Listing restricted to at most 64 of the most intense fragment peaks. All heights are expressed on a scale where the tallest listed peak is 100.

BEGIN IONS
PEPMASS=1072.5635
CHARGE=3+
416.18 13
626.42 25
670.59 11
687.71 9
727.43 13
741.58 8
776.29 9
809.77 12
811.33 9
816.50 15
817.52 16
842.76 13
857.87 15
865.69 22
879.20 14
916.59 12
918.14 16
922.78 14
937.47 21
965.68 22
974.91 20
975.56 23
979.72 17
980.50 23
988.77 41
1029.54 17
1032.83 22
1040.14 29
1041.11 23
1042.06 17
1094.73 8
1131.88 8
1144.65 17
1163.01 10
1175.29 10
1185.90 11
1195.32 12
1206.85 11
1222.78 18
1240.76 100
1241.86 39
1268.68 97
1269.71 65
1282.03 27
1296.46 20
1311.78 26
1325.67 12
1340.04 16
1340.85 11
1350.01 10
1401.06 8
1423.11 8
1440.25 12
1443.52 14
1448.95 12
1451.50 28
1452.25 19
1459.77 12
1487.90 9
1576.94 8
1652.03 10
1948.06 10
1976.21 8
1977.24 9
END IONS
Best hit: (fo)-IIGFHGSAGGNLNSLGAYFAPLTTTTPLTPAK
How sure: 20%
Close rivals: IIGFHGS(fo)AGGNLNSLGAYFAPLTTTTPLTPAK [10%]
The doubt is over which residue is modified.
Measured neutral mass: 3214.669 Da
Annotated peaks under the best match: {"416.18": "y4", "626.42": "y6", "727.43": "y7", "1240.76": "y12", "1311.78": "y13", "975.56": "y19^2", "1032.83": "y20^2", "1282.03": "y26^2", "988.77": "b20^2", "1401.06": "b28^2", "1451.50": "b29^2", "1222.78": "y12-H2O", "1576.94": "b17-H2O", "979.72": "b20-H2O^2", "1185.90": "b24-H2O^2", "1325.67": "a14", "1241.86": "y12 M+1"}

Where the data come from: This sample is of Arabidopsis thaliana origin. Protease: trypsin. Run on LTQ Orbitrap Velos. Low-resolution MS/MS; allow 0.5 m/z on fragment masses.